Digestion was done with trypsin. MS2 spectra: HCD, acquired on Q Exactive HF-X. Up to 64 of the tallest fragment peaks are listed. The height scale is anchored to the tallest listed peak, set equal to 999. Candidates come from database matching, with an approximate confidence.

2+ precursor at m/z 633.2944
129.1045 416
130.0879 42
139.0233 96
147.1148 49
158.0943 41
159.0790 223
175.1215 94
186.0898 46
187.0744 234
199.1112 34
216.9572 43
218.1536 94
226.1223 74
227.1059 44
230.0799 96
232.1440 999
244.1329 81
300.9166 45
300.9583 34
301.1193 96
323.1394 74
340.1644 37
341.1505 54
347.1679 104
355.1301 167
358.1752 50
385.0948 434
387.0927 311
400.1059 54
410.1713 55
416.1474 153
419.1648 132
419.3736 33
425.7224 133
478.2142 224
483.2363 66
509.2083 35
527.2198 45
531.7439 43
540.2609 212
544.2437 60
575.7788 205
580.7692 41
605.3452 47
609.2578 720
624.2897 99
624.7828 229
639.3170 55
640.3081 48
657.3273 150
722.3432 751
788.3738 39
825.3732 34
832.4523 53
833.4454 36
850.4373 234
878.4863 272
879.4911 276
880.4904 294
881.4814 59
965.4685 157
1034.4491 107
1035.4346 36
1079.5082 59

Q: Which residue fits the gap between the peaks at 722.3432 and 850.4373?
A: The gap comes to 128.0941. The residue that fits is lysine (K), residue mass 128.0950.

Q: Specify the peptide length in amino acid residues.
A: Residues: 11.

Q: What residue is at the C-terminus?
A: Arginine (R).

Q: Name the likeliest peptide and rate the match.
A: DANDKLMMDGR [99%]

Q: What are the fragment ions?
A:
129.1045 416 ?
130.0879 42 ?
139.0233 96 ?
147.1148 49 ?
158.0943 41 y1-NH3
159.0790 223 a2
175.1215 94 y1
186.0898 46 int. AN
187.0744 234 b2
199.1112 34 ?
216.9572 43 ?
218.1536 94 ?
226.1223 74 ?
227.1059 44 ?
230.0799 96 int. ND
232.1440 999 y2
244.1329 81 int. DK
300.9166 45 ?
300.9583 34 ?
301.1193 96 b3
323.1394 74 ?
340.1644 37 ?
341.1505 54 ?
347.1679 104 y3
355.1301 167 ?
358.1752 50 int. NDK
385.0948 434 ?
387.0927 311 ?
400.1059 54 ?
410.1713 55 ?
416.1474 153 b4
419.1648 132 ?
419.3736 33 ?
425.7224 133 y7++
478.2142 224 y4
483.2363 66 y8++
509.2083 35 b9-NH3++
527.2198 45 b5-NH3
531.7439 43 y9-NH3++
540.2609 212 y9++
544.2437 60 b5
575.7788 205 y10++
580.7692 41 ?
605.3452 47 ?
609.2578 720 y5
624.2897 99 p-H2O++
624.7828 229 p-NH3++
639.3170 55 b6-H2O
640.3081 48 b6-NH3
657.3273 150 b6
722.3432 751 y6
788.3738 39 b7
825.3732 34 ?
832.4523 53 ?
833.4454 36 ?
850.4373 234 y7
878.4863 272 ?
879.4911 276 ?
880.4904 294 ?
881.4814 59 ?
965.4685 157 y8
1034.4491 107 b9
1035.4346 36 ?
1079.5082 59 y9

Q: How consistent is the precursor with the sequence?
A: Error +16.0 ppm vs. calculated m/z 633.2843.

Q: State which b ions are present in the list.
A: b2, b3, b4, b5, b6, b7 and b9.

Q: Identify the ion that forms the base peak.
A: Peak at m/z 232.1440, assigned y2: the last 2 residues (GR), charge 1+.